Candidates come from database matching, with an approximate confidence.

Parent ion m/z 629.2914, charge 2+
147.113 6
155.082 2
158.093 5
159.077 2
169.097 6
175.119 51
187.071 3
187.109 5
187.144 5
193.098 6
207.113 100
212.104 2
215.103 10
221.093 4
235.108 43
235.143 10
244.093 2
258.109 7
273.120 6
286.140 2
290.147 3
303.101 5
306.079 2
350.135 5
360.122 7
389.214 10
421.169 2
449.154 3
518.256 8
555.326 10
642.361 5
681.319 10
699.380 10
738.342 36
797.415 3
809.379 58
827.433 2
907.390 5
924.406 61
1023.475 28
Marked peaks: 175.119 y1 +R; 290.147 y2 +D; 389.214 y3 +V; 518.256 y4 +E; 681.319 y5 +Y; 738.342 y6 +G; 809.379 y7 +A; 924.406 y8 +D; 1023.475 y9 +V; 235.108 b2 +AY; 158.093 y1-NH3; 273.120 y2-NH3; 207.113 a2; 159.077 int. DA-CO; 187.071 int. DA; 187.109 int. VD-CO; 193.098 int. GY-CO; 215.103 int. VD; 221.093 int. GY; 244.093 int. DAG; 286.140 int. VDA; 350.135 int. GYE; 421.169 int. AGYE
Assignment: AYVDAGYEVDR [0.99]
Molecular formula: C55H80N14O20 | Calculated mass: 1256.5673 Da | Error: +0.7 ppm | Neutral mass: 1256.568 Da | Order taken from the database: A1-Y2

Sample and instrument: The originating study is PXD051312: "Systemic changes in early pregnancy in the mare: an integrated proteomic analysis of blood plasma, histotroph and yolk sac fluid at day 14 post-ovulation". The sample is from Equus caballus. The study examines systemic proteome changes in early equine pregnancy by comparing blood plasma from pregnant and non-pregnant Thoroughbred mares at day 14 after ovulation. Plasma results were aligned with proteomes of uterine fluid (histotroph) and conceptus yolk sac fluid from 14-day pregnant mares. Cleaved with trypsin. Fragmentation by HCD.